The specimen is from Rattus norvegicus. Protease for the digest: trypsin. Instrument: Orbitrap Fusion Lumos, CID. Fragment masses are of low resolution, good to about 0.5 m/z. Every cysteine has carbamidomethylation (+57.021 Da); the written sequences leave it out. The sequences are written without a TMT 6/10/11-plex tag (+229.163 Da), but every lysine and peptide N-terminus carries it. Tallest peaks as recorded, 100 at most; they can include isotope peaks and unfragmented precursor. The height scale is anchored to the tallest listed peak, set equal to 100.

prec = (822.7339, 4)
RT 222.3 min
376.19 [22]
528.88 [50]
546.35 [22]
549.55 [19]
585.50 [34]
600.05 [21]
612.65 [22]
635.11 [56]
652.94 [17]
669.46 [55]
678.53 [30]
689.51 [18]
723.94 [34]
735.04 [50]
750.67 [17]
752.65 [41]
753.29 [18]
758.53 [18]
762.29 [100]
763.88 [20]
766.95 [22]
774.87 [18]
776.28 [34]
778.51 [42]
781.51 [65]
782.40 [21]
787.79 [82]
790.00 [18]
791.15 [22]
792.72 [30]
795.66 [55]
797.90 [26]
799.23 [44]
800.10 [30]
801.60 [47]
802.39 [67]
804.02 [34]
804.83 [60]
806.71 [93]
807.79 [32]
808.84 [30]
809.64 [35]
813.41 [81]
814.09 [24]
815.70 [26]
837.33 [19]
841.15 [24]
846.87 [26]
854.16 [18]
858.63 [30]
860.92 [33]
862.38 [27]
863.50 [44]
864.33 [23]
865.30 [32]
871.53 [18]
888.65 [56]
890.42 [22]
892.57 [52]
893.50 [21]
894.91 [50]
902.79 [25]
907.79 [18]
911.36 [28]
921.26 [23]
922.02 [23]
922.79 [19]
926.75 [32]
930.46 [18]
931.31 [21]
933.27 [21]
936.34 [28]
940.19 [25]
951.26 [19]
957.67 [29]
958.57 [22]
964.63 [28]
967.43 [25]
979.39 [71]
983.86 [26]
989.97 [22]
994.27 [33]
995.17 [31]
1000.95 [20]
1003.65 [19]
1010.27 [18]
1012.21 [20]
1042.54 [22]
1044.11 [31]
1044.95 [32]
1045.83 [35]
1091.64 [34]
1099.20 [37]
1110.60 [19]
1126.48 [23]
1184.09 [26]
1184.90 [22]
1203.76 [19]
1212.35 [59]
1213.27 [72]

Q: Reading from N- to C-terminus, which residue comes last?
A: K (lysine).

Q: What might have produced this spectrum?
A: GVAQSVVNLIVHGPPTVSVLPEGPVHVK, 99%

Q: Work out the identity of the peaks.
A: y1 376.19; b4 585.50; b12^2 723.94; b13^2 752.65; y6 865.30; y17^2 989.97; b19^2 1042.54; y8 1091.64; b20^2 1099.20; b22^2 1212.35

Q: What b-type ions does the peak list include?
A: b4, b12, b13, b19, b20 and b22.

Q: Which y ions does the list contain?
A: y1, y6, y8 and y17.

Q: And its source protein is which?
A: Heparan sulfate proteoglycan 2 (Hspg2, F1LTJ5), residues 3111 to 3138 (other genes whose proteins hold it: 1).